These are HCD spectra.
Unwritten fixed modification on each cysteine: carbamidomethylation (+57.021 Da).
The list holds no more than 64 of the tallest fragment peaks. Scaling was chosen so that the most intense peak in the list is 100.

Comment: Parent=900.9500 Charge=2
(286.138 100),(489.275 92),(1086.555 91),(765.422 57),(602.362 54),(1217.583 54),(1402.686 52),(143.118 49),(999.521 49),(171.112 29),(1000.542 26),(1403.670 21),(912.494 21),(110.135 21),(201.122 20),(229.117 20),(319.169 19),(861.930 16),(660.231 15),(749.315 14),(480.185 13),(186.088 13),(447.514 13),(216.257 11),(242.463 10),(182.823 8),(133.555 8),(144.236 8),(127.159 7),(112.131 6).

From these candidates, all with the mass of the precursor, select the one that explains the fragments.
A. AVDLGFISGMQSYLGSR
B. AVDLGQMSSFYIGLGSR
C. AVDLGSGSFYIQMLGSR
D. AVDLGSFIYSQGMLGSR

AVDLGQMSSFYIGLGSR, option B. Matched b and y ions stand at 4 for A, 11 for B, 4 for C and 4 for D.

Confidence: 99%
Ions assigned:
a2	143.118
b2	171.112
internal-GQ	186.088
internal-DL-CO	201.122
internal-DL	229.117
b3	286.138
y3	319.169
y5	489.275
y6	602.362
y7	765.422
y8	912.494
y9	999.521
y10	1086.555
y11	1217.583
y13	1402.686